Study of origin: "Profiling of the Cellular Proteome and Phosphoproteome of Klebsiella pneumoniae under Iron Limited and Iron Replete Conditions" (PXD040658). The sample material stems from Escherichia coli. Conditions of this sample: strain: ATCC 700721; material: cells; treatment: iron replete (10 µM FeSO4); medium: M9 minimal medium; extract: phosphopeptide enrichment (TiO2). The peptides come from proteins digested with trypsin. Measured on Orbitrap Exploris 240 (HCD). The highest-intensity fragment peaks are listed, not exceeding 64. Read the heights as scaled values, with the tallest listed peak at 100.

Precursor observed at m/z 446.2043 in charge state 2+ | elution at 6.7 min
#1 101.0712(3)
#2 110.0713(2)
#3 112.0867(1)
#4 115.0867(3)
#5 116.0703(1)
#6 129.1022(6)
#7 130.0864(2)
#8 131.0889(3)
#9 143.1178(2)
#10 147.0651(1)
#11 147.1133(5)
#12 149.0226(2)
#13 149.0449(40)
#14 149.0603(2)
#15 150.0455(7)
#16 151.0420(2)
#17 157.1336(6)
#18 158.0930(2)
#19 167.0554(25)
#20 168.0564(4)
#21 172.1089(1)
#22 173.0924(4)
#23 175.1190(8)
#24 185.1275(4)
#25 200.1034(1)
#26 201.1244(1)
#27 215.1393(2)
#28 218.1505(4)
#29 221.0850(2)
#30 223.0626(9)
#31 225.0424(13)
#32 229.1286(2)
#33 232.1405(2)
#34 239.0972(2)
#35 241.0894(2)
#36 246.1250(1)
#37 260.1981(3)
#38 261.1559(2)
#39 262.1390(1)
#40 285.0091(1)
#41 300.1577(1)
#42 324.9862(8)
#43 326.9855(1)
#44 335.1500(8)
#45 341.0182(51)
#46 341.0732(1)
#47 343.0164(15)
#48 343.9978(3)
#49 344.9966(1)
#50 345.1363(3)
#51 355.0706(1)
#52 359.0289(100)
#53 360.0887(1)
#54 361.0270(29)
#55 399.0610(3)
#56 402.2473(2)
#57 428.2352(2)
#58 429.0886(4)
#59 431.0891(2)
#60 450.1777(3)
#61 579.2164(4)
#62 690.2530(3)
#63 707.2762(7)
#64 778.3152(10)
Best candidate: IAQEDC[Carbamidomethyl]R (prob. 0.90)
Chemical formula: C34H58N12O14S | Share of listed intensity explained: 14% | Bonds covered: 6 of 6 | Protein's organism: Escherichia coli | Measured neutral mass: 890.394 Da
Peaks accounted for: 101.0712 = imm Q, 112.0867 = imm R-NH3, 157.1336 = a2, 158.0930 = y1-NH3, 175.1190 = y1, 185.1275 = b2, 335.1500 = y2, 345.1363 = y5-H2O++, 450.1777 = y3, 579.2164 = y4, 690.2530 = y5-NH3, 707.2762 = y5, 778.3152 = y6